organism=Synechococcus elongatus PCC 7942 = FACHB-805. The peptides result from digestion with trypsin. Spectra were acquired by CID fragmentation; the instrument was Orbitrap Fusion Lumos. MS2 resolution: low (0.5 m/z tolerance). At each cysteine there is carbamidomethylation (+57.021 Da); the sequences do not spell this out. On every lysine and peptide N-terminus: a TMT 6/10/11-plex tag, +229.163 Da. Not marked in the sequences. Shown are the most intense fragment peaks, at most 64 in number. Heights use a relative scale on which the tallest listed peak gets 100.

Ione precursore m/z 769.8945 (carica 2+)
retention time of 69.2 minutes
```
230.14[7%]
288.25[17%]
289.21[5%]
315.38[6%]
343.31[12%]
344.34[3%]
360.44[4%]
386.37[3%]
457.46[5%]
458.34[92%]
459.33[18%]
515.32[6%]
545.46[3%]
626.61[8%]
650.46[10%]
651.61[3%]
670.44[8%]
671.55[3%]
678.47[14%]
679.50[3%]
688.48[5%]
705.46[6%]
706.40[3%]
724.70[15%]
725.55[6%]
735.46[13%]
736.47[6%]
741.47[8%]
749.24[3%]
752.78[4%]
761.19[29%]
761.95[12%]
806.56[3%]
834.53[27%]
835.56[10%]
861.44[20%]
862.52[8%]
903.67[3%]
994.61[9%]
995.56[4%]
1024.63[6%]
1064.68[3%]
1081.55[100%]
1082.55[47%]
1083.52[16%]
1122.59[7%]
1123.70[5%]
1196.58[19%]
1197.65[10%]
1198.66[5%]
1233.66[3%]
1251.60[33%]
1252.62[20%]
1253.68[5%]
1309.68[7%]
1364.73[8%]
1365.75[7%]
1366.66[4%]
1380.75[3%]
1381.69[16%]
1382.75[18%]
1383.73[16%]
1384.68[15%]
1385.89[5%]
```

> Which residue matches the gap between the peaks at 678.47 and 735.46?
Delta = 56.99; match: glycine (G) (residue mass 57.02).

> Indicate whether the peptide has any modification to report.
None to report.

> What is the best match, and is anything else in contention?
LDGYGVCQELR
Confidence: confident, 99%

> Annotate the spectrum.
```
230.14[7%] [?]
288.25[17%] [y2]
289.21[5%] [?]
315.38[6%] [a1]
343.31[12%] [b1]
344.34[3%] [?]
360.44[4%] [?]
386.37[3%] [?]
457.46[5%] [?]
458.34[92%] [b2]
459.33[18%] [b2 13C]
515.32[6%] [b3]
545.46[3%] [y4]
626.61[8%] [?]
650.46[10%] [a4]
651.61[3%] [?]
670.44[8%] [?]
671.55[3%] [?]
678.47[14%] [b4]
679.50[3%] [b4 13C]
688.48[5%] [?]
705.46[6%] [y5]
706.40[3%] [y5 13C]
724.70[15%] [?]
725.55[6%] [?]
735.46[13%] [b5]
736.47[6%] [b5 13C]
741.47[8%] [?]
749.24[3%] [?]
752.78[4%] [?]
761.19[29%] [prec-H2O++]
761.95[12%] [?]
806.56[3%] [a6]
834.53[27%] [b6]
835.56[10%] [b6 13C]
861.44[20%] [y7]
862.52[8%] [y7 13C]
903.67[3%] [?]
994.61[9%] [b7]
995.56[4%] [b7 13C]
1024.63[6%] [y8]
1064.68[3%] [?]
1081.55[100%] [y9]
1082.55[47%] [y9 13C]
1083.52[16%] [?]
1122.59[7%] [b8]
1123.70[5%] [b8 13C]
1196.58[19%] [y10]
1197.65[10%] [y10 13C]
1198.66[5%] [?]
1233.66[3%] [b9-H2O]
1251.60[33%] [b9]
1252.62[20%] [b9 13C]
1253.68[5%] [?]
1309.68[7%] [?]
1364.73[8%] [b10]
1365.75[7%] [b10 13C]
1366.66[4%] [?]
1380.75[3%] [?]
1381.69[16%] [?]
1382.75[18%] [?]
1383.73[16%] [?]
1384.68[15%] [?]
1385.89[5%] [?]
```

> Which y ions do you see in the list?
y2, y4, y5, y7, y8, y9 and y10.

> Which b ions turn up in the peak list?
b1, b2, b3, b4, b5, b6, b7, b8, b9 and b10.

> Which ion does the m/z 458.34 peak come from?
The ion b2 gives the peak at m/z 458.34; it corresponds to the first 2 residues (LD), charge 1+.